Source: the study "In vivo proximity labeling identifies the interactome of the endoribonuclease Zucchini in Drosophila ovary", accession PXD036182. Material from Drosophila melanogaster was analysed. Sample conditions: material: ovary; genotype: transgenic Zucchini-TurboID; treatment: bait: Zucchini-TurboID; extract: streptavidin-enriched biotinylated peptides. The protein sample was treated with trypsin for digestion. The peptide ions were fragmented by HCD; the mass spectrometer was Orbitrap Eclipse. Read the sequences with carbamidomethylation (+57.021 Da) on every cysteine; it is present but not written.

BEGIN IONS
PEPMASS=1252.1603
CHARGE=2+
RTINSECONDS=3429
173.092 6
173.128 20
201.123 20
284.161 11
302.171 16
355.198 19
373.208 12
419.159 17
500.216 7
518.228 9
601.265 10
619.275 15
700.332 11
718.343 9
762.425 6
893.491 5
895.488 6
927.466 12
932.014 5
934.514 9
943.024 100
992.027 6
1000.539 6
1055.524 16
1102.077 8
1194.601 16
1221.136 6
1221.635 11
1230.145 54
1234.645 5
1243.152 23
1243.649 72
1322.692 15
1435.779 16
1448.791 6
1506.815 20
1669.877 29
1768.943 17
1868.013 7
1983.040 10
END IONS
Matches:
#1 TVTAMDVVYALKRQGRTLYGFGG, 99%
Modifications: none
Formula: C112H179N31O32S
Calculated monoisotopic mass: 2502.3053 Da
Mass error: +0.3 ppm
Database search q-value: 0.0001
Protein match: Histone H4 (His4, P84040)
Protein positions: 81-103
Neutral mass: 2502.306 Da
Residues whose order the peaks leave open: T1-V2, V8-Y9, A10-R13, G15-R16, T17-L18, Y19-G23
Peak labels: 173.092 internal-TA | 173.128 a2 | 201.123 b2 | 284.161 b3-H2O | 302.171 b3 | 355.198 b4-H2O | 373.208 b4 | 419.159 internal-TAMD | 500.216 y5 | 601.265 b6-H2O | 619.275 b6 | 700.332 b7-H2O | 718.343 b7 | 762.425 y14++ | 893.491 y16++ | 895.488 b16++ | 927.466 y9 | 934.514 y17-NH3++ | 943.024 y17++ | 992.027 y18-NH3++ | 1000.539 y18++ | 1055.524 y10 | 1194.601 y11-NH3 | 1243.152 prec-H2O++ | 1243.649 prec-NH3++ | 1322.692 y12-NH3 | 1435.779 y13-NH3 | 1448.791 b13 | 1506.815 y14-NH3 | 1669.877 y15-NH3 | 1768.943 y16-NH3 | 1868.013 y17-NH3 | 1983.040 y18-NH3